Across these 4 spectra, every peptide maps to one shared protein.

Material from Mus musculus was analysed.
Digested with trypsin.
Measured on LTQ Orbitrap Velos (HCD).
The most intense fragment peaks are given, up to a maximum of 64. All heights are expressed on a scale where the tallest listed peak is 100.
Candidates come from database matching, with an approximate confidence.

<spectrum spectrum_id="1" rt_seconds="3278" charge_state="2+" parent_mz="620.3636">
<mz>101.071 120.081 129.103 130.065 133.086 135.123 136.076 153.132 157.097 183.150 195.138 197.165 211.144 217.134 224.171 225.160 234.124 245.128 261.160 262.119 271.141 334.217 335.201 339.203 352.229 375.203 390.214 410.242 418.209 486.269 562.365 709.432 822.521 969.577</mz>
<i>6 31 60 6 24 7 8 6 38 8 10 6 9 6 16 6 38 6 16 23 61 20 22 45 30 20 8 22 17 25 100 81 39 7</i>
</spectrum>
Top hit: GVNFLFPIQAK(+6.02)
Reliability: 0.99
What each peak is:
- 153.132: y1 +K(+6.02)
- 224.171: y2 +A
- 352.229: y3 +Q
- 562.365: y5 +PI
- 709.432: y6 +F
- 822.521: y7 +L
- 969.577: y8 +F
- 157.097: b2 +GV
- 271.141: b3 +N
- 418.209: b4 +F
- 135.123: y1-H2O
- 334.217: y3-H2O
- 335.201: y3-NH3
- 129.103: a2
- 390.214: a4
- 183.150: int PI-CO
- 211.144: int PI
- 217.134: int FP-CO
- 234.124: int NF-CO
- 245.128: int FP
- 261.160: int FL
- 262.119: int NF
- 339.203: int PIQ
- 375.203: int NFL
- 410.242: int PIQA
- 486.269: int FPIQ
- 101.071: immonium Q
- 120.081: immonium F

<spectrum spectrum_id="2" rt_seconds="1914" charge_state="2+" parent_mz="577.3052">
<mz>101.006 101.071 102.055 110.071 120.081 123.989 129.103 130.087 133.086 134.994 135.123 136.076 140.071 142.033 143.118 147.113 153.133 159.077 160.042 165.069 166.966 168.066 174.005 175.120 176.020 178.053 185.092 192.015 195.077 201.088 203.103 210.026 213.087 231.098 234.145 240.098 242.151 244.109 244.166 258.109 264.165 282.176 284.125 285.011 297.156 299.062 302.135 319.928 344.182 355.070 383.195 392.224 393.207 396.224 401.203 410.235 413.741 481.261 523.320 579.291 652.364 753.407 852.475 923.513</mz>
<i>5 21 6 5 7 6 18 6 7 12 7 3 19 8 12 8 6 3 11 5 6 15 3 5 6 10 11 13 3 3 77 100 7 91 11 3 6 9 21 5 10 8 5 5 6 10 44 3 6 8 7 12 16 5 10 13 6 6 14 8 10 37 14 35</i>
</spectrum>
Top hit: TEAVTEIQEK(+6.02)
Reliability: 0.99
What each peak is:
- 153.133: y1 +K(+6.02)
- 282.176: y2 +E
- 410.235: y3 +Q
- 523.320: y4 +I
- 652.364: y5 +E
- 753.407: y6 +T
- 852.475: y7 +V
- 923.513: y8 +A
- 231.098: b2 +TE
- 302.135: b3 +A
- 401.203: b4 +V
- 135.123: y1-H2O
- 264.165: y2-H2O
- 392.224: y3-H2O
- 393.207: y3-NH3
- 213.087: b2-H2O
- 284.125: b3-H2O
- 383.195: b4-H2O
- 203.103: a2
- 201.088: int EA
- 240.098: int QE-H2O
- 242.151: int IQ
- 258.109: int QE
- 344.182: int TEI
- 101.071: immonium Q
- 102.055: immonium E

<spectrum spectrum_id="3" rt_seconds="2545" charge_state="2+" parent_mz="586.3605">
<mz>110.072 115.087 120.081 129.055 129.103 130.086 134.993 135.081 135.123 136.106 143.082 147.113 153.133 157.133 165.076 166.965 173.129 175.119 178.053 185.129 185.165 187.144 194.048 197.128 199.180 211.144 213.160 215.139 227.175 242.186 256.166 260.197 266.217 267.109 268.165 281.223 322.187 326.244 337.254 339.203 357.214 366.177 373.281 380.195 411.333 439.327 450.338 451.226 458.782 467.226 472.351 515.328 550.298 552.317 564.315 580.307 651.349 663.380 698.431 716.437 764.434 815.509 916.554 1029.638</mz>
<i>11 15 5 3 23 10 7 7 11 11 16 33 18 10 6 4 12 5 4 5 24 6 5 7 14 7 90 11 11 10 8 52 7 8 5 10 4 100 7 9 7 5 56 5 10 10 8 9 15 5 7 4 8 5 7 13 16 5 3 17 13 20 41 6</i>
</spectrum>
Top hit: AAITVEHLAIK(+6.02)
Reliability: 0.99
What each peak is:
- 153.133: y1 +K(+6.02)
- 266.217: y2 +I
- 337.254: y3 +A
- 450.338: y4 +L
- 716.437: y6 +EH
- 815.509: y7 +V
- 916.554: y8 +T
- 458.782: y8++
- 1029.638: y9 +I
- 515.328: y9++
- 143.082: b2 +AA
- 256.166: b3 +I
- 357.214: b4 +T
- 135.123: y1-H2O
- 136.106: y1-NH3
- 698.431: y6-H2O
- 339.203: b4-H2O
- 115.087: a2
- 322.187: int HLA
- 366.177: int VEH
- 380.195: int EHL
- 467.226: int TVEH
- 110.072: immonium H

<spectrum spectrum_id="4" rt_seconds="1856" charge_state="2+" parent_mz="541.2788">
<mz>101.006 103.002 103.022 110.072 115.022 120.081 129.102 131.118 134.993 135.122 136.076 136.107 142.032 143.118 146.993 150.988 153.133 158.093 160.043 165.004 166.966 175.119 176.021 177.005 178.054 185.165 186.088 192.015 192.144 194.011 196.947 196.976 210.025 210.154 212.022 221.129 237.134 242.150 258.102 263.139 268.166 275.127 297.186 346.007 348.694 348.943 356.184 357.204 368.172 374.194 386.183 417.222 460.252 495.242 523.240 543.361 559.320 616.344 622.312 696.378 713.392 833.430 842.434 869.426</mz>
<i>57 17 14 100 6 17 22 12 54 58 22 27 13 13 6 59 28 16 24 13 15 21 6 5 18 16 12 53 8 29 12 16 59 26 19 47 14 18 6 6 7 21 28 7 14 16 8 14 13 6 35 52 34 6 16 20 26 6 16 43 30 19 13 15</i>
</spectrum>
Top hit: TFHHVYSGK(+6.02)
Reliability: 0.99
What each peak is:
- 153.133: y1 +K(+6.02)
- 210.154: y2 +G
- 297.186: y3 +S
- 460.252: y4 +Y
- 559.320: y5 +V
- 696.378: y6 +H
- 348.694: y6++
- 833.430: y7 +H
- 417.222: y7++
- 386.183: b3 +TFH
- 523.240: b4 +H
- 622.312: b5 +V
- 135.122: y1-H2O
- 136.107: y1-NH3
- 192.144: y2-H2O
- 368.172: b3-H2O
- 221.129: a2
- 374.194: int HHV
- 110.072: immonium H
- 120.081: immonium F
- 136.076: immonium Y

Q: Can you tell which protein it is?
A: Nucleolar RNA helicase 2 (Ddx21, Q9JIK5).

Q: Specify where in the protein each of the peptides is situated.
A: GVNFLFPIQAK (277-287), TFHHVYSGK (288-296), AAITVEHLAIK (479-489), TEAVTEIQEK (759-768).

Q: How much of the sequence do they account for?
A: Sequence coverage: 41/851 residues, 5%.